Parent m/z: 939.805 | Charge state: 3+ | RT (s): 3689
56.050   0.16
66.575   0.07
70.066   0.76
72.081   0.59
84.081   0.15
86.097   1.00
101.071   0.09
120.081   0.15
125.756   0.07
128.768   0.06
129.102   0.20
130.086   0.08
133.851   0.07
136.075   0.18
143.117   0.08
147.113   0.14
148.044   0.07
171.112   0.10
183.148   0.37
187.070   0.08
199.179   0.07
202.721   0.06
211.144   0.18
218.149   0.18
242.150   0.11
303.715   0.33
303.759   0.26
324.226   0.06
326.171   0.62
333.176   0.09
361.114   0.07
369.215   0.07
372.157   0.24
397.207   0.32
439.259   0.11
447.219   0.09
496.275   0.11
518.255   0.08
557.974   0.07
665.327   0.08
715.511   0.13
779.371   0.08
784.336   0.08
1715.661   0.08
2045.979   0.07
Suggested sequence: ELM[+15.9949]AEAGDKLVLPIDAVAADNFANDAK [strong]
Monoisotopic mass: 2816.3902 Da; Matched intensity: 73%; Protein: Phosphoglycerate kinase (pgk, A0A3F3H4C0); Neutral mass: 2816.393 Da; Stretches of unproven order: E1-D20
Interpreted peaks:
  70.066 imm. P
  72.081 imm. V
  84.081 imm. K-NH3
  86.097 imm. L/I
  120.081 imm. F
  129.102 y1-H2O
  130.086 y1-NH3
  143.117 int. AV-CO
  147.113 y1
  171.112 int. AV
  183.148 int. LP-CO
  187.070 int. DA
  211.144 int. LP
  218.149 y2
  242.150 int. AVA
  324.226 int. LPI
  326.171 b3-CH4SO
  333.176 y3
  372.157 b3-H2O
  397.207 b4-CH4SO
  447.219 y4
  496.275 int. PIDAV
  518.255 y5
  665.327 y6
  779.371 y7

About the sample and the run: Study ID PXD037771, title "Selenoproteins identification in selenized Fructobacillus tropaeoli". Species: Fructobacillus tropaeoli. The sample: strain: CRL 2034; material: cell-free extract; medium: MRSf; time: 24 h growth; extract: size-exclusion chromatography selenium peak fraction, trypsin digest. Protein digestion was performed with trypsin. Which instrument and fragmentation? Q Exactive HF and HCD.